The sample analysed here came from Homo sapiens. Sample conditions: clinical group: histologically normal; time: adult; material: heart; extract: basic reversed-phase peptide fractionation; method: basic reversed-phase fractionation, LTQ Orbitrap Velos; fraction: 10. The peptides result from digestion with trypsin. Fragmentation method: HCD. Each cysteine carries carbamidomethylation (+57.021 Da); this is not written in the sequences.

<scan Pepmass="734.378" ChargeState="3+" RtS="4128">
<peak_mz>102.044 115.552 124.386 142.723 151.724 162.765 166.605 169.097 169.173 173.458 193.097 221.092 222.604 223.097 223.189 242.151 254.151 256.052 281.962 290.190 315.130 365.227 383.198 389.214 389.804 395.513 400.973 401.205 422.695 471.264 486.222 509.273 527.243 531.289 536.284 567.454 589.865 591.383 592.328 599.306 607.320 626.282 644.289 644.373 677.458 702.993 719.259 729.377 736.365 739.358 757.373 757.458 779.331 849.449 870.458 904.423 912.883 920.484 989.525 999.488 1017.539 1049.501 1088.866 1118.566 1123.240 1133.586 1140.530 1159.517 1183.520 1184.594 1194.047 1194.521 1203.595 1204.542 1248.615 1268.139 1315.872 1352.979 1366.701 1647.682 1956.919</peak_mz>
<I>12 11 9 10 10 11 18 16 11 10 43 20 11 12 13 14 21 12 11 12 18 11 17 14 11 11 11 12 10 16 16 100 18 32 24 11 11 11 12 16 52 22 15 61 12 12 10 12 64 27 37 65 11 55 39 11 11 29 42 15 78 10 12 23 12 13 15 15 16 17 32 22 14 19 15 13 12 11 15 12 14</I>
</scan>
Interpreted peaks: 389.214 = y(4), 536.284 = y(5), 607.320 = y(6), 736.365 = y(7), 849.449 = y(8), 920.484 = y(9), 1017.539 = y(10), 509.273 = y(10)^2, 1203.595 = y(12), 401.205 = b(4), 644.289 = b(6), 757.373 = b(7), 870.458 = b(8), 254.151 = b(3)-H2O, 383.198 = b(4)-H2O, 626.282 = b(6)-H2O, 739.358 = b(7)-H2O, 729.377 = a(7), 315.130 = internal QAN(deam), 486.222 = internal LEDQ
Plausible peptides:
1. GTLEDQIIQAN(deam)PALEAFGNAK | 0.85
2. GTLEDQIIQ(deam)ANPALEAFGNAK | 0.10
Mods: deamidation on N11
Chemical formula: C96H153N25O34
Monoisotopic mass: 2200.1012 Da
Bonds covered: 12 of 20
Neutral mass: 2200.112 Da